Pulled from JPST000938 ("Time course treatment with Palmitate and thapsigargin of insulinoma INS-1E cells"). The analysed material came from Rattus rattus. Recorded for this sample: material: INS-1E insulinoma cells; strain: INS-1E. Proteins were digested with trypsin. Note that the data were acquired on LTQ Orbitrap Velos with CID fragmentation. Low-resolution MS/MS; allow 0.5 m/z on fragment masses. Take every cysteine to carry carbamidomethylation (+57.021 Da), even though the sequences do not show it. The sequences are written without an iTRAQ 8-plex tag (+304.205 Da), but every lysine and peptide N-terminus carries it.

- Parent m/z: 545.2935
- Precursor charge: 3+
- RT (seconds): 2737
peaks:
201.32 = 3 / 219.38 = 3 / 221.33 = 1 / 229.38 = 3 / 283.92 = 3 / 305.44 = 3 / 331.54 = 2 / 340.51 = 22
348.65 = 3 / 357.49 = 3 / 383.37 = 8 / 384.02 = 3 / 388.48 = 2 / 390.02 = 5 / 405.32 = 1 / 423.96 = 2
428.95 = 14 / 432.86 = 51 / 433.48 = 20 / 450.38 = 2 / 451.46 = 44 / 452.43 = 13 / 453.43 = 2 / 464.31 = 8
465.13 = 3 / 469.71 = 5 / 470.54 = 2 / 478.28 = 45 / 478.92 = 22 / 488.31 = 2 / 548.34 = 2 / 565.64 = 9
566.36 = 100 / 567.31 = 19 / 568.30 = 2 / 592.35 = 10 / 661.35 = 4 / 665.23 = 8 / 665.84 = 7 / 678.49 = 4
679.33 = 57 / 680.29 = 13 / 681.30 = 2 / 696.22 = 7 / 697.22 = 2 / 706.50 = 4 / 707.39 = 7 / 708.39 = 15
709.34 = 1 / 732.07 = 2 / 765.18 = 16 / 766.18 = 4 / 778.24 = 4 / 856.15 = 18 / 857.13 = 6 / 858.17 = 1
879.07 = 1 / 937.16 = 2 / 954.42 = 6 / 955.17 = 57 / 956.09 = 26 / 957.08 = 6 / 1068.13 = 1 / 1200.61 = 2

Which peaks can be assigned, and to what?
451.46 [y1 +K]; 566.36 [y2 +D]; 679.33 [y3 +L]; 340.51 [y3(2+)]; 390.02 [y4(2+) +V]; 696.22 [b3 +FDE]; 856.15 [b4 +C]; 428.95 [b4(2+)]; 955.17 [b5 +V]; 478.28 [b5(2+)]; 661.35 [y3-18]; 452.43 [y1+i]; 680.29 [y3+i]; 697.22 [b3+i]; 857.13 [b4+i]; 956.09 [b5+i]

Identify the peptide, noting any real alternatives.
FDECVLDK (99%)

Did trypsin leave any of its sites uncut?
Missed cleavages: none.